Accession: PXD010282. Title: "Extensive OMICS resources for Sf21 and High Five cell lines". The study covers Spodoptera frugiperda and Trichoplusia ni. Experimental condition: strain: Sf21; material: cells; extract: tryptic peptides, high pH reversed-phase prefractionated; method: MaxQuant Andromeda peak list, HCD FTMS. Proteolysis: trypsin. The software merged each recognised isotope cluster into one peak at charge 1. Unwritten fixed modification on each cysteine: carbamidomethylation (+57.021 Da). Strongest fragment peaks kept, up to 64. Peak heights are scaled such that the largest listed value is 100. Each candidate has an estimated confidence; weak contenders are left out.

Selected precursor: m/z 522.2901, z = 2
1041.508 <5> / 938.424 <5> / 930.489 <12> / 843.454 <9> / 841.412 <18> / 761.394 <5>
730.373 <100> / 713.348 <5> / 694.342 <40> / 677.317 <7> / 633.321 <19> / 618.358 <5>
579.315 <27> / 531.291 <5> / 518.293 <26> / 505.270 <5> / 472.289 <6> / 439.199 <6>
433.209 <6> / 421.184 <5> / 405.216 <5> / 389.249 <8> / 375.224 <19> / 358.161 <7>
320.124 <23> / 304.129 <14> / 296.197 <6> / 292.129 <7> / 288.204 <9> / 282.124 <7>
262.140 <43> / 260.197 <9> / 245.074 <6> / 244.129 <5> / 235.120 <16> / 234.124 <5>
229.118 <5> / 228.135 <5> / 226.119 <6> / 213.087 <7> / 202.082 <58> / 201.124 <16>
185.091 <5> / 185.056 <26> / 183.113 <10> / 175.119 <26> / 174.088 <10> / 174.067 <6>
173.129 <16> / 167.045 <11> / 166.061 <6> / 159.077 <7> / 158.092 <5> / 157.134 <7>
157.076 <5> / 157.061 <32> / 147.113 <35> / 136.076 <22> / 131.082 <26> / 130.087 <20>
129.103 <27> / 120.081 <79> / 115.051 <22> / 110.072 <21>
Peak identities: 158.092 (y1-NH3), 173.129 (a2), 175.119 (y1), 183.113 (b2-H2O), 201.124 (b2), 288.204 (y2), 296.197 (b3-H2O), 389.249 (y3), 518.293 (y4), 633.321 (y5), 713.348 (y6-NH3), 730.373 (y6), 843.454 (y7), 930.489 (y8)
Top hit: LSLPDETIR (firm)
Chemical formula: C45H78N12O16
Monoisotopic mass: 1042.5659 Da
Precursor mass error: -0.2 ppm
Intensity explained: 26%
Bond coverage: 8 of 8
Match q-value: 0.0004
Order not shown by the fragments: none